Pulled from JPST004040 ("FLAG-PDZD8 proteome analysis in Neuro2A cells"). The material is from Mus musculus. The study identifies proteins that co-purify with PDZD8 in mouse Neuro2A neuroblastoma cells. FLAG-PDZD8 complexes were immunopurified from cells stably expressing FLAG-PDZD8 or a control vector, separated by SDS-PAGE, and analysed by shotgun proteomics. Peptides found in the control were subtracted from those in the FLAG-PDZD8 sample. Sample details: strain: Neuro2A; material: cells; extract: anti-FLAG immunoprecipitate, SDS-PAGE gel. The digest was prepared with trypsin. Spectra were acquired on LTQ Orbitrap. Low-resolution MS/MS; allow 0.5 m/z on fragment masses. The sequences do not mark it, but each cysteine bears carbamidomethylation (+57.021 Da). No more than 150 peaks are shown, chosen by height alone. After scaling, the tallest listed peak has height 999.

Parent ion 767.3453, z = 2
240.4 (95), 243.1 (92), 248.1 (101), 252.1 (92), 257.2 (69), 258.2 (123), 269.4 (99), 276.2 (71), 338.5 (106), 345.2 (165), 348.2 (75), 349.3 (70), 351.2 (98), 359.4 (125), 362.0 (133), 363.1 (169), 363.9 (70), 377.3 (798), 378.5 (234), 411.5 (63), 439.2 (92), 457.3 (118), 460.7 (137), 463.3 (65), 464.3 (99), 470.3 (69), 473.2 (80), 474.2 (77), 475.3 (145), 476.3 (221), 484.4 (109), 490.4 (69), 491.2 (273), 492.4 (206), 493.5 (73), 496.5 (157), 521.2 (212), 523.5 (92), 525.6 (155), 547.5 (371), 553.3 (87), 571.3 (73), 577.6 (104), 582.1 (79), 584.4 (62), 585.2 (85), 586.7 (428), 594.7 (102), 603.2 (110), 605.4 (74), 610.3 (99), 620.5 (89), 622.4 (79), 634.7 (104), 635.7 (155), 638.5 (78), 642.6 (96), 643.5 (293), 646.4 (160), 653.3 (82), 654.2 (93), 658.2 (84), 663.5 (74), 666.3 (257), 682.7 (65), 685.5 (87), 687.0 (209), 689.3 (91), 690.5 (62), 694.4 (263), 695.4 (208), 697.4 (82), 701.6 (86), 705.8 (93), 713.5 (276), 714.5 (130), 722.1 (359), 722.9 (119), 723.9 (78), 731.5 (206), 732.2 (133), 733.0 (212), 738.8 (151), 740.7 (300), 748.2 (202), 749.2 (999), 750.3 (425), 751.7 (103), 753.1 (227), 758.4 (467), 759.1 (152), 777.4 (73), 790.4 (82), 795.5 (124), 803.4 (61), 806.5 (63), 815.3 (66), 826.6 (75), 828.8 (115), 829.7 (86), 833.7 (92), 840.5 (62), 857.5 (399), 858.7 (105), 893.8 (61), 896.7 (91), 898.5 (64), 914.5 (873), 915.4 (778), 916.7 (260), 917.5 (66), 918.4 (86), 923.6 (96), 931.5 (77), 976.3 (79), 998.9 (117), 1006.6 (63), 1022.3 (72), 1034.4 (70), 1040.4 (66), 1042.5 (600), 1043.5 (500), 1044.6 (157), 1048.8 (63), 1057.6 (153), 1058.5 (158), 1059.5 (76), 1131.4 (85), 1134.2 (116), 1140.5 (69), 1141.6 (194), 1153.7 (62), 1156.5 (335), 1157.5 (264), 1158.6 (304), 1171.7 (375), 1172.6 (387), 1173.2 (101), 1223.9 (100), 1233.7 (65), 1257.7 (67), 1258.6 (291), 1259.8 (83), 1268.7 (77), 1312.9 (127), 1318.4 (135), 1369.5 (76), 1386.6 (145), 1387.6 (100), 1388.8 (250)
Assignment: CSN[+0.9840]EKGYFAVTEK, 98%
Formula: C66H100N16O24S | Theoretical neutral mass: 1532.6817 Da | Error: -3.7 ppm | Matched intensity: 31% | Measured neutral mass: 1532.676 Da
Marked peaks:
248.1,b2+
258.2,y2-H2O+
276.2,y2+
345.2,b3-H2O+
363.1,b3+
377.3,y3+
378.5,y3+ M+1
464.3,a4+
475.3,b4-NH3+
476.3,y4+
547.5,y5+
586.7,y10++
603.2,b5-NH3+
694.4,y6+
758.4,p-H2O++
857.5,y7+
858.7,y7+ M+1
914.5,y8+
1040.4,b9-H2O+
1042.5,y9+
1043.5,y9+ M+1
1058.5,b9+
1059.5,b9+ M+1
1140.5,b10-NH3+
1153.7,y10-H2O+
1171.7,y10+
1258.6,b11+
1259.8,b11+ M+1
1268.7,y11-H2O+